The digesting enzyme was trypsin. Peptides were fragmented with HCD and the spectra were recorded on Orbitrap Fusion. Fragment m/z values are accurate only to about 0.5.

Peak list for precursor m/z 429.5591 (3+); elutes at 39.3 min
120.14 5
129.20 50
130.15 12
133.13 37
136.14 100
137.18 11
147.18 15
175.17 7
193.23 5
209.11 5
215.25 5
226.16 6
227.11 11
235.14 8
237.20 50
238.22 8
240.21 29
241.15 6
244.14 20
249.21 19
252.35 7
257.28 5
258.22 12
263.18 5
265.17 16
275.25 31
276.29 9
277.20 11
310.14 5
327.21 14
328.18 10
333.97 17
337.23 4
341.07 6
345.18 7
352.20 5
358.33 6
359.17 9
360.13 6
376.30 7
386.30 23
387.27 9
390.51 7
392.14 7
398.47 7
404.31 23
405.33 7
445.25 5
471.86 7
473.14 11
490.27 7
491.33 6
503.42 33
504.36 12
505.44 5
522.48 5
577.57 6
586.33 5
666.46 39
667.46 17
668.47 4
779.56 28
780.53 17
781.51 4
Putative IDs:
  DQTYLYVEKK	confident
Mods: none
Formula: C59H91N13O19
Monoisotopic mass: 1285.6554 Da
Precursor mass error: +0.0 ppm
Backbone bonds with an ion: 9 of 9
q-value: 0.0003
Fragment ions:
129.20  y1-18
136.14  imm Y
147.18  y1
226.16  b2-18
227.11  b2-17
244.14  b2
257.28  y2-18
258.22  y2-17
275.25  y2
327.21  b3-18
333.97  y5(2+)
345.18  b3
386.30  y3-18
390.51  y6(2+)
404.31  y3
405.33  y3 13C
471.86  y7(2+)
490.27  b4-18
503.42  y4
504.36  y4 13C
522.48  y8(2+)
586.33  y9(2+)
666.46  y5
667.46  y5 13C
779.56  y6
780.53  y6 13C